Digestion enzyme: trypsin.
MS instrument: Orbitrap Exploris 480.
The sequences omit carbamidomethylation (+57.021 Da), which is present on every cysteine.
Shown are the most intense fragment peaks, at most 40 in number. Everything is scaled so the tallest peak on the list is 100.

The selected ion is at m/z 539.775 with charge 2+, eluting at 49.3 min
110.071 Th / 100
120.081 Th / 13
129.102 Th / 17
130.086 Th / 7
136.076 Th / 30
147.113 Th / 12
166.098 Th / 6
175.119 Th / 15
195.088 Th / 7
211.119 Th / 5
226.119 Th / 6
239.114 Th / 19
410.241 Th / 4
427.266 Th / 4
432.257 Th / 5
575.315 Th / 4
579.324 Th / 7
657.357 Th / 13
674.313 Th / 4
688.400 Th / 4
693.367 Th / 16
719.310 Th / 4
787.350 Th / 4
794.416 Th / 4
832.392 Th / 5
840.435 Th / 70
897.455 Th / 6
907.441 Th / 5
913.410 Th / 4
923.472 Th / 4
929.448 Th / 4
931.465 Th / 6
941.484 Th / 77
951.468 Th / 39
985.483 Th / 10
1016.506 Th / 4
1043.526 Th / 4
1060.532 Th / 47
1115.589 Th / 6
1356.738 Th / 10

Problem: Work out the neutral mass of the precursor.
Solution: In daltons, 1077.535, from (m/z − 1.00728) × 2.

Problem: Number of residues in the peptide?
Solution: It contains 9 residues.

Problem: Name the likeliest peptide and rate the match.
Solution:
#1 HTFNFGTVR (0.99)

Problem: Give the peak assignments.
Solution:
mz,ion
175.119,y1
432.257,y4
579.324,y5
693.367,y6
840.435,y7
941.484,y8
239.114,b2
923.472,y8-H2O
787.350,b7-H2O
211.119,a2
110.071,imm. H
120.081,imm. F